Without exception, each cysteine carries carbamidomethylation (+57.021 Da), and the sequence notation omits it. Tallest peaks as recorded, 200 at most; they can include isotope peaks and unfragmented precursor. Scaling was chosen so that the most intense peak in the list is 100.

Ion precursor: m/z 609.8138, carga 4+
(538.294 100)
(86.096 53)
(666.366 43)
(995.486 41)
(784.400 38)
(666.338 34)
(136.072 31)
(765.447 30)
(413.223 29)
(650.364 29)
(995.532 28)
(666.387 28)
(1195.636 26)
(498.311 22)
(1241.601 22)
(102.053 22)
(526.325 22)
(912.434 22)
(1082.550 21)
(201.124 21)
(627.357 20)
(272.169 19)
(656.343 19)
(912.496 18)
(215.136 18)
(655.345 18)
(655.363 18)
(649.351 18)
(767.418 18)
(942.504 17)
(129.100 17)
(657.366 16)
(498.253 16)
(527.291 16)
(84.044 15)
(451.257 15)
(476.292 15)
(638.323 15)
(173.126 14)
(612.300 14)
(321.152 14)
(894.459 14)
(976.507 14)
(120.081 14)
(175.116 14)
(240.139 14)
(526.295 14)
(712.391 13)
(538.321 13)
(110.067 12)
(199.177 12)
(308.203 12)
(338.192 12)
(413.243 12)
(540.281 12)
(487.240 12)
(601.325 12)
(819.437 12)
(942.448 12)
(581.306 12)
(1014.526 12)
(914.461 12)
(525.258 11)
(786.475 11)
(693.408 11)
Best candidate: RQQLEEQTVELSTEVQSLYR
Confidence in the match: very strong, 99%
Monoisotopic mass: 2435.2292 Da
Precursor error: -1.3 ppm
Source protein: DNA repair protein RAD50 (RAD50, Q92878)
Protein positions: 884-903
Organism: Homo sapiens
Precursor neutral mass: 2435.226 Da
Order not fixed by the main ion series: R1-Q3, T8-E10, E14-V15, L18-Y19
Peaks accounted for: 175.116: y(1) | 451.257: y(3) | 538.294: y(4) | 666.366: y(5) | 894.459: y(7) | 995.532: y(8) | 498.253: y(8)++ | 1082.550: y(9) | 1195.636: y(10) | 413.223: b(3) | 526.295: b(4) | 655.345: b(5) | 784.400: b(6) | 912.434: b(7) | 1241.601: b(10) | 321.152: y(2)-NH3 | 638.323: b(5)-NH3 | 995.486: b(8)-H2O | 612.300: b(10)-H2O++ | 498.311: a(4) | 84.044: Imm-E-H2O | 86.096: Imm-L/I | 102.053: Imm-E | 136.072: Imm-Y

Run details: Sampled organism(s): Homo sapiens. Shotgun proteome profiling of a human induced pluripotent stem cell line using a long monolithic silica C18 column without prefractionation. Replicate injections were measured to build a protein database; no experimental comparison is designed. Protease used: trypsin. Instrument | TripleTOF 5600.